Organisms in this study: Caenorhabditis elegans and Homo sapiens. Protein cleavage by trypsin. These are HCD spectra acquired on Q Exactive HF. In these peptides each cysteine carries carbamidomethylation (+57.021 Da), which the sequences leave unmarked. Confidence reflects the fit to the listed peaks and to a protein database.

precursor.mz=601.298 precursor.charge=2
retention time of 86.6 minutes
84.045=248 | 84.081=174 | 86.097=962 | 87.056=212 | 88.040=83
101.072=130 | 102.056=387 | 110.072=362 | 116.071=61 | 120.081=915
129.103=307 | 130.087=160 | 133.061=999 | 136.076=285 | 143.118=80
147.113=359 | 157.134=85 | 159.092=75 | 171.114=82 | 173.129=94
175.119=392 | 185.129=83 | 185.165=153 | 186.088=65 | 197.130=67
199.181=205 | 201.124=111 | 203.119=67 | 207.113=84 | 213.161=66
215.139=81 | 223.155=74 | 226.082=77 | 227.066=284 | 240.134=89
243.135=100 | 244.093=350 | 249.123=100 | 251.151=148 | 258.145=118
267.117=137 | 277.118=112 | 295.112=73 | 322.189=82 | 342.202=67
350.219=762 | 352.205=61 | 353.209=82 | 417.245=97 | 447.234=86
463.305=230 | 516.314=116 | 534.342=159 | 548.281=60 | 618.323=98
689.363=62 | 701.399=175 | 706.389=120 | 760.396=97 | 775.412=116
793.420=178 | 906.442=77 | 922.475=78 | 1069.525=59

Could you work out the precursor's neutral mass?
Using (m/z − 1.00728) × 2, the mass is 1200.581 Da.

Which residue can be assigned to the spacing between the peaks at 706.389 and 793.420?
The match is serine (S): gap 87.031, residue mass 87.032.

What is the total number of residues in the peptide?
Its length is 11 residues.

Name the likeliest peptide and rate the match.
VIHIAGDSFEN, 0.99

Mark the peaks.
{"y1": 133.061, "b2": 213.161, "b3": 350.219, "b4": 463.305, "b5": 534.342, "b7": 706.389, "b8": 793.420, "b10": 1069.525, "y2-18": 244.093, "b8-18": 775.412, "b9-18": 922.475, "a2": 185.165, "int IA-28": 157.134, "int IA": 185.129, "int IH-28": 223.155, "int FE-28": 249.123, "int IH": 251.151, "int FE": 277.118, "int HIA": 322.189, "imm E-18": 84.045, "imm L/I": 86.097, "imm N": 87.056, "imm D": 88.040, "imm E": 102.056, "imm H": 110.072, "imm F": 120.081}

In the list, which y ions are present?
y1.